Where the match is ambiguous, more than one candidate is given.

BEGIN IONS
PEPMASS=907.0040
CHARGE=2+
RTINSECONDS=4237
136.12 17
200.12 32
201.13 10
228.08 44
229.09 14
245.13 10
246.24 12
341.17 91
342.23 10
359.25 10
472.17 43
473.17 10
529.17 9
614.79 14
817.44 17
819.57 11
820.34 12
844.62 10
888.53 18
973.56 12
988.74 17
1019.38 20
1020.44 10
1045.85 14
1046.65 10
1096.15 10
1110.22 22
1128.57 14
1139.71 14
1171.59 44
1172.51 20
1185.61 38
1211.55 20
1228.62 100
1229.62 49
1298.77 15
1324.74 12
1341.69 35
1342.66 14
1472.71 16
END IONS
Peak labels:
246.24  y2 +AR
359.25  y3 +I
817.44  y7
973.56  y9 +GV
1171.59  y11 +PT
1228.62  y12 +G
614.79  y12²⁺
1341.69  y13 +I
1472.71  y14 +M
228.08  b2 +NI
341.17  b3 +L
472.17  b4 +M
1211.55  y12-NH3
1324.74  y13-NH3
200.12  a2
473.17  b4 isotope
1172.51  y11 isotope
1229.62  y12 isotope
1342.66  y13 isotope
Proposed peptide: NILMIGPTGVGK(carb)TEIAR
Conf.: 70%
Close rivals: other (prob. 30%)
Precursor neutral mass: 1811.993 Da

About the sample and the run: Peptides were generated by digestion with trypsin. Fragment spectra were generated by HCD and measured on Orbitrap Fusion. MS2 resolution: low (0.5 m/z tolerance).